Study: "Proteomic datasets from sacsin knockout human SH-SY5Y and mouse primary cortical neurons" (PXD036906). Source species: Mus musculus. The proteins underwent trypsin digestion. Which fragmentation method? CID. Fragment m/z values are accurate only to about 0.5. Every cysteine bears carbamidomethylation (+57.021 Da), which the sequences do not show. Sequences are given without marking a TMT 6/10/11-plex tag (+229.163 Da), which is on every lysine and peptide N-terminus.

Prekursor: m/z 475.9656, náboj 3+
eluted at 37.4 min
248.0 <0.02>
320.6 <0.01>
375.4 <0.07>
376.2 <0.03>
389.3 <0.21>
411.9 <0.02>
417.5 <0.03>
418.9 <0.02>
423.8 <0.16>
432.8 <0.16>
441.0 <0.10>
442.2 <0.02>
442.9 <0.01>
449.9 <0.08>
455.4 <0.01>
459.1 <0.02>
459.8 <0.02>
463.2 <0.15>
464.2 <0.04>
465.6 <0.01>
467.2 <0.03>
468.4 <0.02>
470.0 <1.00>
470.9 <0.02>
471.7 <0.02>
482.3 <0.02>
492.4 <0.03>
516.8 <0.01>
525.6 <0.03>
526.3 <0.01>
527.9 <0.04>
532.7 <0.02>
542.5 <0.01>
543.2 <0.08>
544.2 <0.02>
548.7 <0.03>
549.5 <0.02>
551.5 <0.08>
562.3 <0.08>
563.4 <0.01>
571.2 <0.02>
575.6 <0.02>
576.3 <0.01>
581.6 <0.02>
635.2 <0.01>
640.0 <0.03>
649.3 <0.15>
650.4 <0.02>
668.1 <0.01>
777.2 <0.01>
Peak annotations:
- b5++, 389.3
- b6-H2O++, 423.8
- b6++, 432.8
- y2, 463.2
- y2 isotope, 464.2
- precursor-H2O+++, 470.0
- b3, 543.2
- b3 isotope, 544.2
- y3, 562.3
- y3 isotope, 563.4
- y4, 649.3
- y4 isotope, 650.4
Candidates: {"ITVPHSVSK": 0.99}
Chemical formula: C59[13C]8H114N14[15N]2O17
Calculated monoisotopic mass: 1424.8757 Da
Error: -0.5 ppm
Intensity explained: 68%
Bonds covered: 4 of 8
Source protein: Enhancer of mRNA-decapping protein 3 (Edc3, Q8K2D3)
Protein positions: 261-269
Taxon: Mus musculus
Precursor neutral mass: 1424.875 Da